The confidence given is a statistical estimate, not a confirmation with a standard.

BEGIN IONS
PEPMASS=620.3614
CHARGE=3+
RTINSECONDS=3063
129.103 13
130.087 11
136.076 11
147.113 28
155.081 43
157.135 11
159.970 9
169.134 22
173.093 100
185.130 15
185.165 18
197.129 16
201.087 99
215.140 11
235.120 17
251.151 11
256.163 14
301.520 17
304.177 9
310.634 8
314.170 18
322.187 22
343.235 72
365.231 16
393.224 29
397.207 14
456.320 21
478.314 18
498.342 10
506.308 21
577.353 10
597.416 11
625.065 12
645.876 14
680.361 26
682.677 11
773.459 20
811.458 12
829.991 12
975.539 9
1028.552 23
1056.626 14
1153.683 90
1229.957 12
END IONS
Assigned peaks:
m/z 129.10: y1-18
m/z 130.09: y1-17
m/z 147.11: y1
m/z 155.08: internal PG
m/z 157.14: internal LA-28
m/z 169.13: internal PV-28
m/z 173.09: a2
m/z 185.13: internal LA
m/z 197.13: internal PV
m/z 201.09: b2
m/z 235.12: internal HP
m/z 251.15: internal LH
m/z 314.17: b3
m/z 322.19: internal ALH
m/z 343.24: y3
m/z 393.22: b8-18^2+
m/z 397.21: internal PGIE
m/z 456.32: y4
m/z 577.35: y11^2+
m/z 645.88: y12^2+
m/z 773.46: y15^2+
m/z 829.99: y16^2+
m/z 1056.63: y10
m/z 1153.68: y11
Hits:
1. AELAALHPGIETTVLPVK, probability 0.90
Modified residues: none
Calculated mass: 1858.0564 Da
Precursor mass error: +3.2 ppm
Share of listed intensity explained: 72%
Cleavages seen: 8 of 17
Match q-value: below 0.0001
Measured neutral mass: 1858.062 Da
Order taken from the database: A1-E2, A4-L6, G9-V14, P16-V17

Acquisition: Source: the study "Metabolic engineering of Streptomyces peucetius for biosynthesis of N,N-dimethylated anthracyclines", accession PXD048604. The biological source of the sample is Streptomyces peucetius subsp. caesius. enzyme=trypsin. Tandem mass spectra were obtained on Q Exactive HF by means of HCD fragmentation.